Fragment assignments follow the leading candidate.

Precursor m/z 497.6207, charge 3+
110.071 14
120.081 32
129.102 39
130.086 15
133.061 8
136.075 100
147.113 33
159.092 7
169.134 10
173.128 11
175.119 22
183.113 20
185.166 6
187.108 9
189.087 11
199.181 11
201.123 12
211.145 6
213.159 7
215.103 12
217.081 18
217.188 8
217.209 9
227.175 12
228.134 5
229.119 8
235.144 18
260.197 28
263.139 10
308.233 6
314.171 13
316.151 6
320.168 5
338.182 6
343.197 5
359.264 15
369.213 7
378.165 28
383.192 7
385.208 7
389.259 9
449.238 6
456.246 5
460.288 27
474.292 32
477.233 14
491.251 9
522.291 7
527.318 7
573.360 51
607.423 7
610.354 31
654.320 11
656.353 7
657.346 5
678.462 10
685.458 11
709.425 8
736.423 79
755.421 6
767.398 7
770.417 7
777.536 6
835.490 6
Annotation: {"Imm-Y": 136.075, "y6": 736.423, "y5": 573.360, "y1-H2O": 129.102, "y1": 147.113, "y4": 474.292, "internal YVD": 378.165, "y2": 260.197, "internal VY-CO": 235.144, "y3": 359.264, "y1-NH3": 130.086, "internal VYVD": 477.233, "internal LAT[+27.9949]": 314.171, "internal VD": 215.103, "internal DL-CO": 201.123, "internal VY": 263.139, "internal VD-CO": 187.108, "internal T[+27.9949]VYV": 491.251, "internal DL": 229.119, "b5": 527.318, "b7-H2O++": 369.213, "internal VL": 213.159, "b2-NH3": 211.145, "y7": 835.490, "internal VL-CO": 185.166, "b6-NH3++": 320.168, "b3": 343.197}
Proposed peptides:
- VKDLAT[+27.9949]VYVDVLK (90%)
Elemental formula: C69H115N15O21 | Calculated mass: 1489.8392 Da | Explained intensity: 59% | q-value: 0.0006 | Protein match: Apolipoprotein A-I (APOA1, P02647) | Position in protein: 35-47 | Organism: Homo sapiens | Observed mass: 1489.840 Da | Order not fixed by the main ion series: V1-D3, L4-A5

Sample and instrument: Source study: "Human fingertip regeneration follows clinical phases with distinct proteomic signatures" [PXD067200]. The biological material was derived from Homo sapiens. Experimental condition: material: wound fluid; clinical group: fingertip amputation wound; treatment: silicone finger cap. Cleaved with trypsin. MS used: Q Exactive HF.